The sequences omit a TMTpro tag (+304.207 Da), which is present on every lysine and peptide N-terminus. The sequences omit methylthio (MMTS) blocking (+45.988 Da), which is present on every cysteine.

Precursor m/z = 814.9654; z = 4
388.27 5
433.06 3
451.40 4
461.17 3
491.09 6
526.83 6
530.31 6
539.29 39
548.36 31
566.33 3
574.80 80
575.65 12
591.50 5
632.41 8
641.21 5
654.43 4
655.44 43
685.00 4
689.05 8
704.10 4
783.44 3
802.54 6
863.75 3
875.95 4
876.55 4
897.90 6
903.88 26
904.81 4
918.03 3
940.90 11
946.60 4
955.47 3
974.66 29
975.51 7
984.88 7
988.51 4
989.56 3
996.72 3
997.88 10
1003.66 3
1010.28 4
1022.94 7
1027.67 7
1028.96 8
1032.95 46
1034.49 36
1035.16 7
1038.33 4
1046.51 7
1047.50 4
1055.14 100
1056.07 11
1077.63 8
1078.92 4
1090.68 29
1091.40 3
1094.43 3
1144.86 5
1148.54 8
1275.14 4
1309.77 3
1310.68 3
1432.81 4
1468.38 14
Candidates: {"VTKNEEPSEEEIDAPKPK": "almost certain"}
PTMs: only the fixed ones | Calculated monoisotopic mass: 3255.8345 Da | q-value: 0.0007 | Source protein: Nucleolar RNA helicase 2 (DDX21, Q9NR30) | Observed mass: 3255.832 Da
Explained peaks:
451.40: y(1)
539.29: y(4)(2+)
548.36: y(2)
574.80: y(5)(2+)
655.44: b(6)(2+)
876.55: b(10)(2+)
903.88: b(16)(3+)
940.90: b(11)(2+)
974.66: y(12)(2+)
997.88: b(12)(2+)
1034.49: b(4)-NH3
1055.14: b(13)(2+)
1077.63: y(4)
1090.68: b(14)(2+)
1309.77: b(6)

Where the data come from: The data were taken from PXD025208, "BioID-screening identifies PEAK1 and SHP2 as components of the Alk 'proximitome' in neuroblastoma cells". This sample is of Homo sapiens origin. Recorded for this sample: strain: neuroblastoma cell line expressing inducible ALK-BirA*; material: cells; extract: streptavidin pull-down of biotinylated proteins. Digestion protease: trypsin. Acquisition details: instrument Orbitrap Fusion Lumos, fragmentation CID. Fragments were measured at unit resolution, so match them within 0.5 m/z.